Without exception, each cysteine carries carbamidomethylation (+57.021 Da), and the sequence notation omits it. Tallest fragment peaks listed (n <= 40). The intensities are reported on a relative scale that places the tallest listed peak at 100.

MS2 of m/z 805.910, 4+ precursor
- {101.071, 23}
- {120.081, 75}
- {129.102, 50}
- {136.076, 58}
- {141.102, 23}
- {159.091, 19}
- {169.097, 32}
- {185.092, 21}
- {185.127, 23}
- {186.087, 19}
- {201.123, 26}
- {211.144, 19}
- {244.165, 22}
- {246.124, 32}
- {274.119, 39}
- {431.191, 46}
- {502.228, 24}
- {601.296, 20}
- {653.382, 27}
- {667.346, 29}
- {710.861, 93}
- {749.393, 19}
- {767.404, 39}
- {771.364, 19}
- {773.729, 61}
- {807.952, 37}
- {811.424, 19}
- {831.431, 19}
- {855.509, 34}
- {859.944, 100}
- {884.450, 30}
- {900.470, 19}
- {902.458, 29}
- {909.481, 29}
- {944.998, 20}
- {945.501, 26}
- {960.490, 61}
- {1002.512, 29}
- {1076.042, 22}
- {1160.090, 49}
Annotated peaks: 749.393 -> y6 | 960.490 -> y8 | 667.346 -> y12++ | 710.861 -> y13++ | 767.404 -> y14++ | 831.431 -> y15++ | 859.944 -> y16++ | 909.481 -> y17++ | 944.998 -> y18++ | 1002.512 -> y19++ | 1076.042 -> y20++ | 1160.090 -> y22++ | 773.729 -> y22+++ | 811.424 -> y23+++ | 274.119 -> b2 | 902.458 -> b8 | 900.470 -> y17-H2O++ | 771.364 -> b7-H2O | 884.450 -> b8-H2O | 246.124 -> a2 | 141.102 -> int(PA-CO) | 169.097 -> int(PA) | 186.087 -> int(GQ) | 201.123 -> int(SL) | 211.144 -> int(LP) | 431.191 -> int(PAFD) | 502.228 -> int(WTDV) | 601.296 -> int(PAFDAV) | 101.071 -> Q immonium | 120.081 -> F immonium | 136.076 -> Y immonium | 159.091 -> W immonium | 945.501 -> y18++ 13C
Suggested sequence: SWTDVSLLPAFDAVGQLSSGTKPNPQVYSR (very likely)
Mods: none
Molecular formula: C144H222N38O46
Matched intensity: 84%
Bonds covered: 14 of 29
From protein: 2'-5'-oligoadenylate synthase 3 (OAS3, Q9Y6K5)
Protein's organism: Homo sapiens
Residues whose order the peaks leave open: S1-W2, T3-L7, P9-A10, S19-K22, P23-N24, P25-R30

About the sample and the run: organism=Homo sapiens. Recorded for this sample: material: prostate tissue (FFPE radical prostatectomy); extract: whole cell protein extract, SAX fractionated; method: Super-SILAC spike-in reference, Q Exactive. Protein cleavage by trypsin. Fragmentation: HCD.